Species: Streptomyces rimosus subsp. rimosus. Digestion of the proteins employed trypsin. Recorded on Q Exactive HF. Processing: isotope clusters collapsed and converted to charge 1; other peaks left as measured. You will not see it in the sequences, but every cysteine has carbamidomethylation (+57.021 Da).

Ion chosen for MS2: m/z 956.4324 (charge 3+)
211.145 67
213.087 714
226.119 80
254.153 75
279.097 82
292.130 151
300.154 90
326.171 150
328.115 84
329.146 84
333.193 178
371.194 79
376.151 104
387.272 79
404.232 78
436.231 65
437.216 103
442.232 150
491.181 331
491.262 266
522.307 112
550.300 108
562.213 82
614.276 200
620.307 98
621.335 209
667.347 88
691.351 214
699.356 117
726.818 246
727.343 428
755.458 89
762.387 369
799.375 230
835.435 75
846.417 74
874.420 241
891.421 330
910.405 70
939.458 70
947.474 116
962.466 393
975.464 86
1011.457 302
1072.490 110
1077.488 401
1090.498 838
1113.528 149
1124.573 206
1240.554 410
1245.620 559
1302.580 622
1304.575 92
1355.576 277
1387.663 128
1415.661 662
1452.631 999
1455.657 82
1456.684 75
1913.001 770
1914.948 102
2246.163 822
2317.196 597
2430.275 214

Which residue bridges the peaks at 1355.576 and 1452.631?
The gap equals 97.055 and corresponds to proline (P), which has a residue mass of 97.053.

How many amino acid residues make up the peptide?
26 amino acid residues.

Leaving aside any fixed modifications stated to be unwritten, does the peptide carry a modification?
No modifications to list.

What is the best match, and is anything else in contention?
YQGAGHLFTDPDLPDYDAEAAESAWK - very strong

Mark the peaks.
211.145 = int. LP; 213.087 = int. DP; 279.097 = int. DY; 292.130 = b2; 326.171 = int. PDL; 328.115 = int. DPD; 333.193 = y2; 376.151 = int. PDY; 404.232 = y3; 437.216 = y8-H2O²⁺; 491.181 = int. PDYD; 491.262 = y4; 562.213 = int. PDYDA; 614.276 = b6; 620.307 = y5; 691.351 = y6; 726.818 = y13²⁺; 762.387 = y7; 874.420 = b8; 891.421 = y8; 947.474 = a9; 962.466 = y9; 975.464 = b9; 1072.490 = b10-H2O; 1077.488 = y10; 1090.498 = b10; 1240.554 = y11; 1302.580 = b12; 1355.576 = y12; 1387.663 = a13; 1415.661 = b13; 1452.631 = y13

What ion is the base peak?
The annotation at m/z 1452.631 is y13, which stands for the last 13 residues (PDYDAEAAESAWK), charge 1+.